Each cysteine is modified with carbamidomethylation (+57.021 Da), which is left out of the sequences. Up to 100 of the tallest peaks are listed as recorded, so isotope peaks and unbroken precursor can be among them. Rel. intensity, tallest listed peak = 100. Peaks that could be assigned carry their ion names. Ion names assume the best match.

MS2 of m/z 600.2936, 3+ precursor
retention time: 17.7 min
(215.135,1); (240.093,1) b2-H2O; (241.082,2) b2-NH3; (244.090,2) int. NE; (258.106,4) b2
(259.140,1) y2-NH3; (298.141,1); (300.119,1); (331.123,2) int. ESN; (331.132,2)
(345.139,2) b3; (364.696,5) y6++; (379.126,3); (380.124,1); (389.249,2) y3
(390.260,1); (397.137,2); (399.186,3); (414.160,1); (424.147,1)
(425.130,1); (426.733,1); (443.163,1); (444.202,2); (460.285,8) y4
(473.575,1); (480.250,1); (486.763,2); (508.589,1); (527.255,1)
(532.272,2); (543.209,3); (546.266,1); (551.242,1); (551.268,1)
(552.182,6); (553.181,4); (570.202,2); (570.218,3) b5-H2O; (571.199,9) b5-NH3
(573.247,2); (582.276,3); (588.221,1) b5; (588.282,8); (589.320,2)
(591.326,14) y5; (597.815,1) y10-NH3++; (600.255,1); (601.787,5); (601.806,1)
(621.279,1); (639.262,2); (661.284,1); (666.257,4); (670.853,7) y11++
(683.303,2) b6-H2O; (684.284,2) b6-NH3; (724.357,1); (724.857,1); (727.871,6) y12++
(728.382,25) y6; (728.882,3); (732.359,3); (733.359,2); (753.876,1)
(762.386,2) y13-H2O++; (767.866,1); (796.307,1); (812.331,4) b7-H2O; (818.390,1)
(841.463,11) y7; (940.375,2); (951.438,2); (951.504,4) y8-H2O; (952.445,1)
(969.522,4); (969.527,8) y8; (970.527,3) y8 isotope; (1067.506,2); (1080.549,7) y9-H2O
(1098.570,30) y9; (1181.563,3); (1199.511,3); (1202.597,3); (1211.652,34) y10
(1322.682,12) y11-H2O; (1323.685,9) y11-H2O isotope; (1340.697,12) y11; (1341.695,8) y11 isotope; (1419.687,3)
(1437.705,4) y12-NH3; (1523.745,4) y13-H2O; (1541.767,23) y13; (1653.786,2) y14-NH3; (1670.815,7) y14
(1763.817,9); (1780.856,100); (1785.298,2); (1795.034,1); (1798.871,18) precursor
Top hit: QESNELEQIHMALTR (99%)
Modified residues: none; Chemical formula: C74H123N23O27S; Protein match: Uncharacterized protein (Amuc_1785, B2UMP7); Residues: 80-94; Species: Akkermansia muciniphila; Precursor neutral mass: 1797.859 Da; Order not shown by the fragments: L13-R15

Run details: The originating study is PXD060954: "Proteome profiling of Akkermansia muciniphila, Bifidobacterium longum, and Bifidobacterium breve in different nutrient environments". The sample is from Akkermansia muciniphila ATCC BAA-835. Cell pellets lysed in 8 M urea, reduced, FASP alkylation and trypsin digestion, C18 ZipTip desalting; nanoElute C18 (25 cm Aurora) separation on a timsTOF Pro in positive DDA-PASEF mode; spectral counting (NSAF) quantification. Conditions of this sample: strain: ATCC BAA-835; treatment: monoculture; medium: BHI base medium; material: cell pellet; time: 24 h. The peptides come from proteins digested with trypsin. Mass spectrometer: timsTOF Pro.